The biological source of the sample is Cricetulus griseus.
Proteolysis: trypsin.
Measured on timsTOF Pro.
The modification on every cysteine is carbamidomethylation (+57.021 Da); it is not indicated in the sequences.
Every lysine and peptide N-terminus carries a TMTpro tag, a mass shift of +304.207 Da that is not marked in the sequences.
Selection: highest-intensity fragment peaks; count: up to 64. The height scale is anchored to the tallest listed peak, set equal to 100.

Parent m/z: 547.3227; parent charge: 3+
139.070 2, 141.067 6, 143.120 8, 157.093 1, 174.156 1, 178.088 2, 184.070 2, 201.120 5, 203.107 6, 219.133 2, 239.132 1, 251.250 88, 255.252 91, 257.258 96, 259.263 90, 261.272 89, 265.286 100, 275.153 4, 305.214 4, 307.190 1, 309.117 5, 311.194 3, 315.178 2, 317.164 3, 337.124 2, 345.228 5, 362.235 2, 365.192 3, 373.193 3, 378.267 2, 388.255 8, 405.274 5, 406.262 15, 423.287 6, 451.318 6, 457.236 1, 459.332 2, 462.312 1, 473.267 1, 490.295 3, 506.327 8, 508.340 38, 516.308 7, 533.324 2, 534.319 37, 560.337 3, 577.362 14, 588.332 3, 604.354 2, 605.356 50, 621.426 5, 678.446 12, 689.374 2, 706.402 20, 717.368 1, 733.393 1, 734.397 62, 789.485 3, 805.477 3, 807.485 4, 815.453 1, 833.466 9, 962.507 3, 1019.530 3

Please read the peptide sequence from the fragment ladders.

Precursor m/z 547.3227, charge 3+, neutral mass 1638.946 Da.

y ladder, starting at 19.018 for water plus a proton, read from the C-terminus:
y1 451.318: +432.300 = K(+304.21)
y2 508.340: +57.022 = G
y3 621.426: +113.086 = L/I
y4 678.446: +57.020 = G
y5 807.485: +129.039 = E
MH+ - last y ion: 832.47 = a gap that this step does not resolve

b ladder, read from the N-terminal end, beginning with a proton (1.007):
b1 406.262: +405.255 = T with the terminal +304.21
b2 534.319: +128.057 = Q
b3 605.356: +71.037 = A
b4 734.397: +129.041 = E
b5 833.466: +99.069 = V
b6 962.507: +129.041 = E
b7 1019.530: +57.023 = G
Spacing between the final b ion and MH+ minus water: 602.41 = a gap that this step does not resolve

Result: TQAEVEGLGK, 1638.944 Da (calculated). The masses do not tell L from I, so that choice is not read from the ladders.

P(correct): 99%
Annotated peaks: 734.397 [b4] | 605.356 [b3] | 508.340 [y2] | 534.319 [b2] | 706.402 [a4] | 406.262 [b1] | 577.362 [a3] | 678.446 [y4] | 833.466 [b5] | 506.327 [a2] | 516.308 [b2-H2O] | 451.318 [y1] | 621.426 [y3] | 807.485 [y5] | 305.214 [cleaved tag] | 588.332 [b3-NH3] | 962.507 [b6] | 805.477 [a5] | 1019.530 [b7] | 378.267 [a1] | 717.368 [b4-NH3] | 815.453 [b5-H2O]